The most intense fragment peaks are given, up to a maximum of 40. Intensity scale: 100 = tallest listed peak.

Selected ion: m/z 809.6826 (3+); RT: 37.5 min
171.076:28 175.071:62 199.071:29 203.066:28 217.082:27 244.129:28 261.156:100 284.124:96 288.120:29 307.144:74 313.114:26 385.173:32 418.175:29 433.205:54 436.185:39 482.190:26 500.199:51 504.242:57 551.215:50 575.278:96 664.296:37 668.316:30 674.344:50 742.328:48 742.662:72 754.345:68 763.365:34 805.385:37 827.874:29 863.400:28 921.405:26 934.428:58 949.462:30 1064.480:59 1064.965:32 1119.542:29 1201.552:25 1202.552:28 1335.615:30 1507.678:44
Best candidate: DSPGETDAFGN[+0.9840]SEGKEMVAAGDNK (98%)
Chemical formula: C98H151N27O43S | Bond coverage: 14 of 23 | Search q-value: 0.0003 | Stretches of unproven order: D1-S2, G4-D7, G10-N11, S12-E13, G14-K15, G21-D22, N23-K24
Matched peaks: 261.156 is y2; 575.278 is y6; 284.124 is internal PGE; 742.662 is y22+++ isotope; 754.345 is y15++; 175.071 is a2; 1064.480 is y21++; 934.428 is y9; 504.242 is y5; 433.205 is y4; 500.199 is internal PGETD; 674.344 is y7; 742.328 is y22+++; 1507.678 is y15; 805.385 is y8; 385.173 is internal PGET; 668.316 is y13++; 1335.615 is y13; 1119.542 is y11; 199.071 is internal TD-H2O; 827.874 is y16++; 288.120 is internal GET; 203.066 is b2; 863.400 is y17++; 244.129 is y2-NH3; 217.082 is internal TD

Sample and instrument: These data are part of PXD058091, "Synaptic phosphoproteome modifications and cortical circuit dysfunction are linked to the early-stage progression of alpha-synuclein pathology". The analysed material came from Mus musculus. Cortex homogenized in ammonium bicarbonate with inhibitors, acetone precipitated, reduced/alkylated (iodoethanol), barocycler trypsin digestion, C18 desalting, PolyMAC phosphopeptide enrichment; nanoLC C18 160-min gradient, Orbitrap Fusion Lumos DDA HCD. Recorded for this sample: strain: C57; material: sensorimotor cortex homogenate; treatment: alpha-synuclein preformed fibrils; time: 3 months post-injection; extract: phosphopeptide enrichment (PolyMAC). The proteins had been digested by trypsin. Mass spectrometer: Orbitrap Fusion Lumos. Fragmentation method: HCD.